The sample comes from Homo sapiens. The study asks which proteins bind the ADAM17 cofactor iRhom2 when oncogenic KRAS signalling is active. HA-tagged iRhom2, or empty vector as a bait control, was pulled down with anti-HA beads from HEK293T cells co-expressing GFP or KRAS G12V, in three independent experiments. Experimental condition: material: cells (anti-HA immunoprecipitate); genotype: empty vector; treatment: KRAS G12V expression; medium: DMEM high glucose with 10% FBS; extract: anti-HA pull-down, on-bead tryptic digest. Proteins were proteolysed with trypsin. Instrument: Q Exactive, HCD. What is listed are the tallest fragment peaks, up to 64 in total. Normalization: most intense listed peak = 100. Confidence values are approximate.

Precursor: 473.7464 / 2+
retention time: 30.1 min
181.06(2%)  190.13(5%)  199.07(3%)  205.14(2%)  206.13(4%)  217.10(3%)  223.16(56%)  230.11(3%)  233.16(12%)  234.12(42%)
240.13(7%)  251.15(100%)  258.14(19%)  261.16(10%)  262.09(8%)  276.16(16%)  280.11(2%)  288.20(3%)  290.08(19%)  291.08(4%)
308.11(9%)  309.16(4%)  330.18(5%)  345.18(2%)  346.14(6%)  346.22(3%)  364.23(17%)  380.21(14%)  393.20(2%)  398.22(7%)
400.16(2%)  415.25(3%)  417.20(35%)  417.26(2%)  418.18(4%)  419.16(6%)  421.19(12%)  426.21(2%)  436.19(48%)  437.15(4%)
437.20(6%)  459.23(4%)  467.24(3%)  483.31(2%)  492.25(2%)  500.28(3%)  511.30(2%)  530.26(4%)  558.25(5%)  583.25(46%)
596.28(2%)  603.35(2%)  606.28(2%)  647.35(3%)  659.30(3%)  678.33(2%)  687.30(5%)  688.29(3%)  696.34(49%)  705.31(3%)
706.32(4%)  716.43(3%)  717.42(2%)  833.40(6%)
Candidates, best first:
1. LHLFC(cam)EK (prob. 99%)
Modifications: carbamidomethylation on C5
Chemical formula: C43H67N11O11S
Matched intensity: 73%
Bonds covered: 5 of 6
Protein's organism: Homo sapiens
Fragment ions: {"223.16": "a2", "233.16": "LF-CO internal", "251.15": "b2", "258.14": "y2-H2O", "261.16": "LF internal", "262.09": "C(cam)E-CO internal", "276.16": "y2", "280.11": "FC(cam)-CO internal", "290.08": "C(cam)E internal", "308.11": "FC(cam) internal", "346.22": "b3-H2O", "364.23": "b3", "398.22": "HLF internal", "417.20": "y6++", "418.18": "y3-H2O", "419.16": "y3-NH3", "421.19": "LFC(cam) internal", "436.19": "y3", "437.15": "FC(cam)E internal", "511.30": "b4", "583.25": "y4", "678.33": "y5-H2O", "696.34": "y5", "833.40": "y6"}